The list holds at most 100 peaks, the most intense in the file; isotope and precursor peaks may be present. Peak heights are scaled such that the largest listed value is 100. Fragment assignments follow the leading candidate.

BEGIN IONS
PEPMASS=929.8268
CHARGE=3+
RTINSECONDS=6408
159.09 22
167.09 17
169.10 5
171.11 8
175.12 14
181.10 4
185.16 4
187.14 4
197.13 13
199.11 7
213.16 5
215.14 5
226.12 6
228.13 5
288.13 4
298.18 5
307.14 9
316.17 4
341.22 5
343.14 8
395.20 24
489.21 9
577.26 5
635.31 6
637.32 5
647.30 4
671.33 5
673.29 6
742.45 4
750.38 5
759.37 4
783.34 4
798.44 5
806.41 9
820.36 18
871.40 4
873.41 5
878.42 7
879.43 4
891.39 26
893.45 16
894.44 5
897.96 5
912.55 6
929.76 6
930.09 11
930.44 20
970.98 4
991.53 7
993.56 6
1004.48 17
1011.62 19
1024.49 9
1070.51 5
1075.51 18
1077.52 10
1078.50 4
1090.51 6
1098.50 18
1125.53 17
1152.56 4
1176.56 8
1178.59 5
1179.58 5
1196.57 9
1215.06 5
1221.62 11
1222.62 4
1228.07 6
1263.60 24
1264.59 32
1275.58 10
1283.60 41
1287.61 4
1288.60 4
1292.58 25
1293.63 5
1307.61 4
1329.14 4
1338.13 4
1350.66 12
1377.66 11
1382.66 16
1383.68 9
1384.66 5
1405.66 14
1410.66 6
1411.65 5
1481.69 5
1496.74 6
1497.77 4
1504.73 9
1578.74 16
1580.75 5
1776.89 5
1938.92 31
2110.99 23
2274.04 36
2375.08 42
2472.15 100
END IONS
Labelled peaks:
175.12	y1 +R
395.20	y3 +GY
673.29	y5 +YD
820.36	y6 +F
891.39	y7 +A
1004.48	y8 +L
1075.51	y9 +A
1176.56	y10 +T
1263.60	y11 +S
1410.66	y12 +F
1481.69	y13 +A
1578.74	y14 +P
1776.89	y16 +PT
742.45	b8
912.55	b10 +LG
1011.62	b11 +V
298.18	internal VPT
316.17	internal PAF
1264.59	y11 13C
Match: KVVATAATLGVPTPAFSTALAFYDGYR
Confidence: 0.98
Elemental formula: C130H199N31O37
Precursor error: -2.1 ppm
Share of listed intensity explained: 23%
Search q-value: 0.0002
Source protein: 6-phosphogluconate dehydrogenase, decarboxylating (g.11512, A0A1B6F0W7)
Location: 408-434
Neutral mass: 2786.459 Da
Stretches of unproven order: K1-T8, L9-G10, P12-T13, Y23-D24, G25-Y26

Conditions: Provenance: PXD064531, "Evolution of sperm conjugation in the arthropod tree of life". Experimental condition: organism: Cuerna striata; material: spermatostyles (pooled from several males); extract: SDS-PAGE gel slice, in-gel tryptic digest; fraction: gel slice 3. Proteolysis: trypsin. Instrument = Orbitrap Fusion Lumos.